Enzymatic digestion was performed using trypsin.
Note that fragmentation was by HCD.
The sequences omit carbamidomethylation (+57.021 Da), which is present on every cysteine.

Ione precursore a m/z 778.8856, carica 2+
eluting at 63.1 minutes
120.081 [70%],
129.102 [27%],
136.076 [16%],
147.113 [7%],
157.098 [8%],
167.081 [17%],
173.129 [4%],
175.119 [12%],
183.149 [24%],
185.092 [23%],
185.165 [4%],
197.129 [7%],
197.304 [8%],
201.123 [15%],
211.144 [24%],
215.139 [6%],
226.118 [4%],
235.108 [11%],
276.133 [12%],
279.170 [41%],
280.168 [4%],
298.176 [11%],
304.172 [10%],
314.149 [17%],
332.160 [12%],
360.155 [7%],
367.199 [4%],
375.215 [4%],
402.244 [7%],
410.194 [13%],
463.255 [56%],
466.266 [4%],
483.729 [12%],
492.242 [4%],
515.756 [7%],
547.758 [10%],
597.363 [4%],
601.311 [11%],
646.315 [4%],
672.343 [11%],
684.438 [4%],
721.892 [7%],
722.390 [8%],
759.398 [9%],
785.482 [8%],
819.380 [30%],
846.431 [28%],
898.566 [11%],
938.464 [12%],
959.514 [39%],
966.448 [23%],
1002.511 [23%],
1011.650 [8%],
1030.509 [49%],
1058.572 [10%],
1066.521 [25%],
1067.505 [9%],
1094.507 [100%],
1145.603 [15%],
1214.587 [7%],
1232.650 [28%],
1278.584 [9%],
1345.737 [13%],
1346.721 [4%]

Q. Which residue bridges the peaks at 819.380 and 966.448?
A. The gap is 147.068, which matches phenylalanine (F), residue mass 147.068.

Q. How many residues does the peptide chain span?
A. 13 residues long.

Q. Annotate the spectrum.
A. y_2 +FL 279.170; y_4 +PS 463.255; b_3 +FRA 375.215; b_5 +PE 601.311; b_6 +A 672.343; b_7 +M(ox) 819.380; b_7(2+) 410.194; b_8 +F 966.448; b_8(2+) 483.729; b_9 +Q 1094.507; b_9(2+) 547.758; b_11 +PS 1278.584; b_9-CH4SO 1030.509; b_11-CH4SO 1214.587; internal PSF-H2O 314.149; internal PSF 332.160; imm. F 120.081

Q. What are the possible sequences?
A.
1) FRAPEAM(ox)FQPSFL	0.99

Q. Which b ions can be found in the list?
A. b3, b5, b6, b7, b8, b9 and b11.